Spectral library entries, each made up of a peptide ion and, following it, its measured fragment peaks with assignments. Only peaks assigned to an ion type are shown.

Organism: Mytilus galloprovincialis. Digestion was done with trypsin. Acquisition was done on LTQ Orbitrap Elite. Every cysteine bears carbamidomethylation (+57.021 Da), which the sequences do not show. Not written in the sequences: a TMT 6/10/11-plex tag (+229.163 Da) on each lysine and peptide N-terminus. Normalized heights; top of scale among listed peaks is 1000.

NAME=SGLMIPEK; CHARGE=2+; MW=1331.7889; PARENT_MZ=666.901
Product m/z	I(rel)	ion
104.052	30	immonium M
230.169	940	whole tag
289.207	89	a1
317.202	104	b1
346.227	42	a2
374.222	229	b2
376.274	284	y1
459.311	301	a3
487.306	701	b3
505.317	57	y2
584.359	22	y3-H2O
590.352	244	a4
602.369	895	y3
618.347	1000	b4
703.435	154	a5
715.453	126	y4
731.430	313	b5
846.490	35	y5
1332.791	158	prec
Match probability: 99%

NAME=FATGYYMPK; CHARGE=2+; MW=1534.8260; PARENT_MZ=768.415
Product m/z	I(rel)	ion
120.080	30	immonium F
136.074	168	immonium Y
230.168	1000	whole tag
322.137	26	int TGY
349.241	180	a1
376.272	99	y1
377.236	250	b1
448.272	149	b2
473.324	461	y2
521.322	38	a3
549.320	96	b3
578.344	17	a4
588.328	18	b4-H2O
604.363	72	y3
606.340	213	b4
904.467	66	a6
932.465	167	b6
1063.506	43	b7
Match probability: 99%

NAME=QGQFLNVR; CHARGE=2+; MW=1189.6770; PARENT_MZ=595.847
Product m/z	I(rel)	ion
101.071	73	immonium Q
112.087	81	immonium R-NH3
120.081	279	immonium F
158.092	154	y1-NH3
175.119	634	y1
230.171	1000	whole tag
257.161	65	y2-NH3
274.188	64	y2
330.234	214	a1
333.156	149	int GQF
358.229	188	b1
371.204	90	y3-NH3
388.231	72	y3
415.250	128	b2
501.315	81	y4
515.313	98	a3
543.309	595	b3
648.382	81	y5
662.383	183	a4
690.378	446	b4
803.462	98	b5
833.462	277	y7
917.500	156	b6
Match probability: 99%